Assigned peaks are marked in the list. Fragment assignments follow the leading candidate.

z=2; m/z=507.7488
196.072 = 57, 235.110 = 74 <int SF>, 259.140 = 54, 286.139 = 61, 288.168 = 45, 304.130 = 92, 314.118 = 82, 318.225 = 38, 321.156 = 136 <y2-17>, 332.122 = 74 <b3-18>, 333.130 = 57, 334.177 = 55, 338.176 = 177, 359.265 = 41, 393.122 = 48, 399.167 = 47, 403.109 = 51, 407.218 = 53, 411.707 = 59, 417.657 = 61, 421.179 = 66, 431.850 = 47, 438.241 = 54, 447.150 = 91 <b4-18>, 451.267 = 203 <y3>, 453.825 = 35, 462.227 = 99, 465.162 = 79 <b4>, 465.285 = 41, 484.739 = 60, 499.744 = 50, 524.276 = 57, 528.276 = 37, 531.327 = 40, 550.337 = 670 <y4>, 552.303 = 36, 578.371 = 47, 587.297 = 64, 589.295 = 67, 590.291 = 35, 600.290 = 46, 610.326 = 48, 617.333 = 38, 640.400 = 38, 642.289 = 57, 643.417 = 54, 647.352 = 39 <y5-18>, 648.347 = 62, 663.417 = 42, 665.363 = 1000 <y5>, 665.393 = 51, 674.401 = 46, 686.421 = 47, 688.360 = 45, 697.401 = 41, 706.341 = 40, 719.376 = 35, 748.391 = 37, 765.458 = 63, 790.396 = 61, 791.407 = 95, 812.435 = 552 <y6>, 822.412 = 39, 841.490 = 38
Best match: DSFDVLYR [near certain]
Modifications: none; Molecular formula: C46H67N11O15; Mass error: +1.2 ppm; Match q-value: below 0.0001; Protein: Chitooligosaccharide deacetylase (BruAb1_0373, Q57F13); Position in protein: 234-241; Taxon: Brucella abortus; Precursor neutral mass: 1013.483 Da

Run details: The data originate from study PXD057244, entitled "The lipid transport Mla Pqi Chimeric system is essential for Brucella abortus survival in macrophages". Taxonomy: Brucella abortus. The sample was digested using trypsin. Tandem mass spectra were obtained on timsTOF Pro.